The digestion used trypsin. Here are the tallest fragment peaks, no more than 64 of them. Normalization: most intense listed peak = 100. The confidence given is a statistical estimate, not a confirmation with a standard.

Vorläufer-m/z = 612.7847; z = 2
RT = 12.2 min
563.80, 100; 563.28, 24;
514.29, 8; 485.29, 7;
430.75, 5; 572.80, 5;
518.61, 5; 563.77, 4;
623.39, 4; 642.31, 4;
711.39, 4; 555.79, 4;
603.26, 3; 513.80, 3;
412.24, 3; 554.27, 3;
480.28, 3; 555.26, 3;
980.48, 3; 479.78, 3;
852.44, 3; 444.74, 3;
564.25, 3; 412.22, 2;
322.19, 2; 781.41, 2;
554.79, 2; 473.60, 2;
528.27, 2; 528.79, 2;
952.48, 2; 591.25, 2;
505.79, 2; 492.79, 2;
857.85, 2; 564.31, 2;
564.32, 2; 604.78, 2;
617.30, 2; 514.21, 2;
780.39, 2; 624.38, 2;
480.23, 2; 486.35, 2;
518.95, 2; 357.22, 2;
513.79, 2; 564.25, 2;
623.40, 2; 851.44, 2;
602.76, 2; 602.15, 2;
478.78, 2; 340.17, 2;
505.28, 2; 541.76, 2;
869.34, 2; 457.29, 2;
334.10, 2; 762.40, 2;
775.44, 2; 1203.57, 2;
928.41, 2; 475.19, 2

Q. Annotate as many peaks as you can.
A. 357.22 b3 +RLS, 485.29 b4 +Q, 711.39 b6 +PE, 642.31 y6-H3PO4, 564.32 b5-H2O, 780.39 b7-H3PO4, 851.44 b8-H3PO4, 980.48 b9-H3PO4, 457.29 a4, 563.80 parent-H3PO4^2+

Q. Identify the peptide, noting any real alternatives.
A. RLSQPES[+79.9663]AEK (prob. 0.99)

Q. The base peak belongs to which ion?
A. At m/z 563.80 the ion is parent-H3PO4^2+, which denotes the whole peptide after loss of phosphoric acid.

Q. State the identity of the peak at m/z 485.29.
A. m/z 485.29 is identified as b4, representing the first 4 residues (RLSQ), charge 1+.

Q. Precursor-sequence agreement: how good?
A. Computed m/z 612.7846, giving +0.1 ppm error.

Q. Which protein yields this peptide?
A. Apoptotic chromatin condensation inducer in the nucleus (ACIN1, Q9UKV3), residues 708 to 717.